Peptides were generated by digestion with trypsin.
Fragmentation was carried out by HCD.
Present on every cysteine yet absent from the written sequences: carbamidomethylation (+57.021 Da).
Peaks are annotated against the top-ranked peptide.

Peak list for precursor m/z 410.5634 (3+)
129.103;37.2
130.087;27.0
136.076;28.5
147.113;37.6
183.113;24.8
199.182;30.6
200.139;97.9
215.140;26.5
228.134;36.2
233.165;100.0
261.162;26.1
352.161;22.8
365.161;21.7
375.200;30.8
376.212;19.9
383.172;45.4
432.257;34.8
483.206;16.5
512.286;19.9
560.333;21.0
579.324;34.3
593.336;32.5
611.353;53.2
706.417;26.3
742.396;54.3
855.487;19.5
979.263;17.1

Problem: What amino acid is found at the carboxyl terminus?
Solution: Lysine, i.e. K.

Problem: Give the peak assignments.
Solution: 233.165 (a(2)); 200.139 (internal IN-CO); 742.396 (y(6)); 611.353 (y(5)); 147.113 (y(1)); 129.103 (y(1)-H2O); 228.134 (internal IN); 593.336 (y(5)-H2O); 375.200 (b(3)); 130.087 (y(1)-NH3); 261.162 (b(2)); 352.161 (internal VDH); 512.286 (y(4)); 855.487 (y(7)); 483.206 (internal MVDH)

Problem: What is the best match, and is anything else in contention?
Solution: FINLMVDHLK
Confidence in the match: 99%